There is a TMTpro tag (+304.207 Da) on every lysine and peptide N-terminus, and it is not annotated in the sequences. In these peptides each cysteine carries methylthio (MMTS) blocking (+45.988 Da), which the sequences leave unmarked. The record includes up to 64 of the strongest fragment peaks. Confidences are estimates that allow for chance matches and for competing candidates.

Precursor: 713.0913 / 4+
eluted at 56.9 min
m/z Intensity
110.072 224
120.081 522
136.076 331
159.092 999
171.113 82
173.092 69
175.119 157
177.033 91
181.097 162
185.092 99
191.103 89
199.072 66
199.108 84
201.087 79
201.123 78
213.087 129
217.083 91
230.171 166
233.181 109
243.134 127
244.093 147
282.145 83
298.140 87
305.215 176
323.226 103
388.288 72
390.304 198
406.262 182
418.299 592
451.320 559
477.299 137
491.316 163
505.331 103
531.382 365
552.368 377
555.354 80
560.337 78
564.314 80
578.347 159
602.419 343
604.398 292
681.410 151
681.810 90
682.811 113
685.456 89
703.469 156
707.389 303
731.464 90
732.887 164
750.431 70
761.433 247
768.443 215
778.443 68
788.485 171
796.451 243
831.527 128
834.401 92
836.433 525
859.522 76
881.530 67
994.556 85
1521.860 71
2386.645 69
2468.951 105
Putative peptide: TATEEWGTEDWNEDLSETK
Reliability: 99%
Next best: none
Theoretical neutral mass: 2848.3536 Da
Precursor error: -6.1 ppm
Intensity explained: 35%
Cleavages seen: 10 of 18
Precursor neutral mass: 2848.336 Da
Order taken from the database: W6-D14
Peak assignments: 159.092 [immonium W] | 305.215 [intact tag] | 406.262 [b1] | 451.320 [y1] | 477.299 [b2] | 552.368 [y2] | 560.337 [b3-H2O] | 578.347 [b3] | 681.410 [y3] | 707.389 [b4] | 750.431 [y4-H2O] | 768.443 [y4] | 836.433 [b5] | 881.530 [y5]

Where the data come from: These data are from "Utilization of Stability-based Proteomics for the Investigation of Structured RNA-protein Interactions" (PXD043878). The specimen is from Homo sapiens. Sample details: strain: LNCaP; material: nuclear lysate. Proteolysis was carried out with trypsin. The instrument in this experiment was Orbitrap Exploris 480; ions were fragmented by HCD.